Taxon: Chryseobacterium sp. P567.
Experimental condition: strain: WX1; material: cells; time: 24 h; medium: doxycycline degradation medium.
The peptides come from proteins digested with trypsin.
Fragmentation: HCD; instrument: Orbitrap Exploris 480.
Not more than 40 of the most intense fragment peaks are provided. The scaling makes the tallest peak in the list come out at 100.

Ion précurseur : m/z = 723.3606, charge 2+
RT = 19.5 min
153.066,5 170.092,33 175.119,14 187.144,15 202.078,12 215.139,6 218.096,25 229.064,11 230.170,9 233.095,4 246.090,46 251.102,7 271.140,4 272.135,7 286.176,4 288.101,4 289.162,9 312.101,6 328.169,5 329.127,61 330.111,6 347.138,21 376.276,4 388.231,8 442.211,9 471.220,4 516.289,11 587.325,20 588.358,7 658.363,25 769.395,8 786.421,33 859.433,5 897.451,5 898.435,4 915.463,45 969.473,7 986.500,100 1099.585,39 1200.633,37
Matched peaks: 175.119 = y1 | 289.162 = y2 | 388.231 = y3 | 516.289 = y4 | 587.325 = y5 | 658.363 = y6 | 786.421 = y7 | 915.463 = y8 | 986.500 = y9 | 1099.585 = y10 | 1200.633 = y11 | 246.090 = b2 | 347.138 = b3 | 272.135 = y2-NH3 | 769.395 = y7-NH3 | 897.451 = y8-H2O | 898.435 = y8-NH3 | 969.473 = y9-NH3 | 229.064 = b2-NH3 | 329.127 = b3-H2O | 330.111 = b3-NH3 | 442.211 = b4-H2O | 218.096 = a2 | 187.144 = int(TI-CO) | 215.139 = int(TI) | 233.095 = int(MT) | 271.140 = int(QAA) | 286.176 = int(TIA)
Possible peptides:
1. NMTIAEQAAQVNR, 99%
Precursor error: -1.8 ppm
Order taken from the database: N1-M2